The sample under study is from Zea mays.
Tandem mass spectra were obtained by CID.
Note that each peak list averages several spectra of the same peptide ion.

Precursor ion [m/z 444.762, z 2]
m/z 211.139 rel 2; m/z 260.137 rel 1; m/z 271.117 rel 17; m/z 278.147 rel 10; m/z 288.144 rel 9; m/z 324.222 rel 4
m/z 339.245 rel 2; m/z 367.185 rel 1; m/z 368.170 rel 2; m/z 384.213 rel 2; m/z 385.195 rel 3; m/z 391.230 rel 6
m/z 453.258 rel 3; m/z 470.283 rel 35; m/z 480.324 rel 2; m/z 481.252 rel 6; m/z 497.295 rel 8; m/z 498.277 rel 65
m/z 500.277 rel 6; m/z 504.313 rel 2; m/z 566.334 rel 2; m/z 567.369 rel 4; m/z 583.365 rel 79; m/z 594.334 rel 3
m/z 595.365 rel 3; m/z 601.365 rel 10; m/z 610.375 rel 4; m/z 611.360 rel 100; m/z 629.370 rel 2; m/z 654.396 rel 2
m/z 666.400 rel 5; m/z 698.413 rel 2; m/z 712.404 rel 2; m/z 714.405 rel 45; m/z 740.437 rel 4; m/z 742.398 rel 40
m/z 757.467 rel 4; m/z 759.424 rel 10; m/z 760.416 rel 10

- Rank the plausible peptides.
  MRPILMK (very high)

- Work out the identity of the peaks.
  211.14 internal-PI, 260.14 y2-H2O, 271.12 b2-NH3, 278.15 y2, 288.14 b2, 324.22 internal-PIL, 367.19 b3-H2O, 368.17 b3-NH3, 385.20 b3, 391.23 y3, 470.28 a4, 480.32 internal-RPIL, 481.25 b4-NH3, 498.28 b4, 504.31 y4, 583.37 a5, 594.33 b5-NH3, 601.37 y5, 611.36 b5, 714.41 a6, 740.44 y6-NH3, 742.40 b6, 757.47 y6

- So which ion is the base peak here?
  m/z 611.360 is b5: the first 5 residues (MRPIL), charge 1+.

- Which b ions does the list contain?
  b2, b3, b4, b5 and b6.

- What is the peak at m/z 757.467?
  The m/z 757.467 peak is y6, meaning the last 6 residues (RPILMK), charge 1+.